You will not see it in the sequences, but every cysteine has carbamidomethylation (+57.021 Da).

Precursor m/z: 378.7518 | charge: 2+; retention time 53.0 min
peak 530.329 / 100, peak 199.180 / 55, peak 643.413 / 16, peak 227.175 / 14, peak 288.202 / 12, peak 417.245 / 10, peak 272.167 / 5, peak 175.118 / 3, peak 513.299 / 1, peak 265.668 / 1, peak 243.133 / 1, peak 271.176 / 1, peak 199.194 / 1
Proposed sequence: LLIVNGK
Posterior probability: 0.98
Runners-up: none found
Modified residues: none | Elemental formula: C35H65N9O9 | Monoisotopic mass: 755.4905 Da | Explained intensity: 90% | Cleavages seen: 3 of 6 | Species: Schizosaccharomyces pombe | Measured neutral mass: 755.489 Da | Order not shown by the fragments: V4-K7
Peak identities: {"y4": 417.25, "y5 +I": 530.33, "y5 2+": 265.67, "y6 +L": 643.41, "b2 +LL": 227.18, "y5-NH3": 513.30, "a2": 199.18}

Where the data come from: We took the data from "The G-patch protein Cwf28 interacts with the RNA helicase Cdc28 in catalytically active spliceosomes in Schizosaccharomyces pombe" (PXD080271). The biological material was derived from Schizosaccharomyces pombe. Enzyme used for proteolysis: trypsin. Spectra from LTQ Orbitrap Elite, fragmentation method HCD.